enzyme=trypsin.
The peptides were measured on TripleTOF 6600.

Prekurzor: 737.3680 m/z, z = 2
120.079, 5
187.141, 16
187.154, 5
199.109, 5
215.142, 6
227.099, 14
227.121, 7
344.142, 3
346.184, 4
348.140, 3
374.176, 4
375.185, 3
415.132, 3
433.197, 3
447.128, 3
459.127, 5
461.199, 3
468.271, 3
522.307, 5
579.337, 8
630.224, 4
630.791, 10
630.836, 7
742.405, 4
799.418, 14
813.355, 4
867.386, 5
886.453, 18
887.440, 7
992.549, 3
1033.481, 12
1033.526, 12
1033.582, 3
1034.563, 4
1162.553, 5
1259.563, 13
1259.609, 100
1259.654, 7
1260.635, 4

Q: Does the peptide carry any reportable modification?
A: No modifications to list.

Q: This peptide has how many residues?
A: The peptide has 13 residues.

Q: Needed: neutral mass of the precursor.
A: Evaluating 2 × (m/z − 1.00728) gives 1472.721 Da.

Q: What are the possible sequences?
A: TLPEFSGYGFSLR (99%)

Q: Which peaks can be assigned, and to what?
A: 522.307 is y4, 579.337 is y5, 742.405 is y6, 799.418 is y7, 886.453 is y8, 1033.526 is y9, 1162.553 is y10, 1259.609 is y11, 215.142 is b2, 187.141 is a2, 374.176 is int(PEF), 120.079 is F immonium

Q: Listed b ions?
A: b2.

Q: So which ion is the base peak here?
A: What appears at m/z 1259.609 is y11, namely the last 11 residues (PEFSGYGFSLR), charge 1+.

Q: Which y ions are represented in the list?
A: y4, y5, y6, y7, y8, y9, y10 and y11.